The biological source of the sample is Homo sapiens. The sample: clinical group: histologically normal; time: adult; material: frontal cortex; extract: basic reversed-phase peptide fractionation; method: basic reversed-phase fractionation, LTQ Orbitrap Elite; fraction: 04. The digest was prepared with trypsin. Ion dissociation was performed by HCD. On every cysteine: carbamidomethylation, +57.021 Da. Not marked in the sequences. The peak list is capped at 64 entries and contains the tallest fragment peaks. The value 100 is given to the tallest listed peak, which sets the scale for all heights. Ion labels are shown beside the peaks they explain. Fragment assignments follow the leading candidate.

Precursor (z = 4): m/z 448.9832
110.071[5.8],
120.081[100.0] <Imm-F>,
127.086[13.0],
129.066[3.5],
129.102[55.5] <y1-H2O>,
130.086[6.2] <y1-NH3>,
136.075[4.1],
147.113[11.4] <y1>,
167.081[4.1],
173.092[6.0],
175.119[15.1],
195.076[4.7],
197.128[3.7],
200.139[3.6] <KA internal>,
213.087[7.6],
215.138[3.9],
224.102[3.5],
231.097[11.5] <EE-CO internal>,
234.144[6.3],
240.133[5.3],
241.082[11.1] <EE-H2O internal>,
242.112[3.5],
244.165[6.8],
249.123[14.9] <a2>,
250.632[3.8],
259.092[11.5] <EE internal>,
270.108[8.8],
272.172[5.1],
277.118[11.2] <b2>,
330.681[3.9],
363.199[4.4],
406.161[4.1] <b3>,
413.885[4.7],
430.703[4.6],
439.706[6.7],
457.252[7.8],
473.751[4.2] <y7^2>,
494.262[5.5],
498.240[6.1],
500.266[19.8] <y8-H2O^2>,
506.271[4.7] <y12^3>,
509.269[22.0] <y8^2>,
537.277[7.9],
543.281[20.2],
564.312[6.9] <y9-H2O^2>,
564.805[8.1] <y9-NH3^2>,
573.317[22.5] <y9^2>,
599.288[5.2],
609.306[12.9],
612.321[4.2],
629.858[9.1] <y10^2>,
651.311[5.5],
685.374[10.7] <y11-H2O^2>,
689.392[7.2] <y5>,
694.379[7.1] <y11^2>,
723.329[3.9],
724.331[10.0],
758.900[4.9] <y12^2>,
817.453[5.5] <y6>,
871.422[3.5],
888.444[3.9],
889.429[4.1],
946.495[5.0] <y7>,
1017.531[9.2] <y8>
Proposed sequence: FEEEIKAEQEERKK 99%
Mods: none
Intensity explained: 62%
Bonds covered: 9 of 13
Species: Homo sapiens